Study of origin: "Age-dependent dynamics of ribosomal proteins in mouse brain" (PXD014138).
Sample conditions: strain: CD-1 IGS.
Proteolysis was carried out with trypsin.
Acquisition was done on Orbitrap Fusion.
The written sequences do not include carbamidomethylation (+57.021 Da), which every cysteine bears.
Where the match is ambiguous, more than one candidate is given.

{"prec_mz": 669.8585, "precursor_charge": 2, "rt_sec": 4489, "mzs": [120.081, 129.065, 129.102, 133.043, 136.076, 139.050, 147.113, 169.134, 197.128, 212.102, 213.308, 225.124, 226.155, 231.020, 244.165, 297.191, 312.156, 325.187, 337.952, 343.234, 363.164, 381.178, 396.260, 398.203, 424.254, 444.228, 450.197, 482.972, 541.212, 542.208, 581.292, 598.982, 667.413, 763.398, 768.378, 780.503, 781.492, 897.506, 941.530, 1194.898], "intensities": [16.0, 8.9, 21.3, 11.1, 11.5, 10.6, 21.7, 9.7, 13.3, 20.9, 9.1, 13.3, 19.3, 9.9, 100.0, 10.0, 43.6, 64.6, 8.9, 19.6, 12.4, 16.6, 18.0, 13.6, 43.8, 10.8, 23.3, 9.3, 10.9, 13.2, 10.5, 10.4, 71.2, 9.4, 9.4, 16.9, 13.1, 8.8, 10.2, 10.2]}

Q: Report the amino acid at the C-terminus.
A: Lysine, K.

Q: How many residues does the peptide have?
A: Length: 12 residues.

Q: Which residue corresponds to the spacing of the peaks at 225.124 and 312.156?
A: The residue matching the gap of 87.032 is serine (S), residue mass 87.032.

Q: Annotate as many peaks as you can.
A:
147.113	y1
244.165	y2
343.234	y3
667.413	y6
780.503	y7
225.124	b2
312.156	b3
129.102	y1-H2O
226.155	y2-H2O
381.178	b4-H2O
541.212	b5-H2O
197.128	a2
212.102	internal PN
325.187	internal LPN
424.254	internal PNIV
133.043	imm C(cam)

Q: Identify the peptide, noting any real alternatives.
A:
- (pyro)-QLSSCLPNIVPK (confident, 99%)

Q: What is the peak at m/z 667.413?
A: For m/z 667.413, the assignment is y6: the last 6 residues (PNIVPK), charge 1+.

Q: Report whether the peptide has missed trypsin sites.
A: None present.

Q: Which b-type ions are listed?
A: b2 and b3.

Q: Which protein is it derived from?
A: Stalled ribosome sensor GCN1 (Gcn1, E9PVA8), residues 1531 to 1542.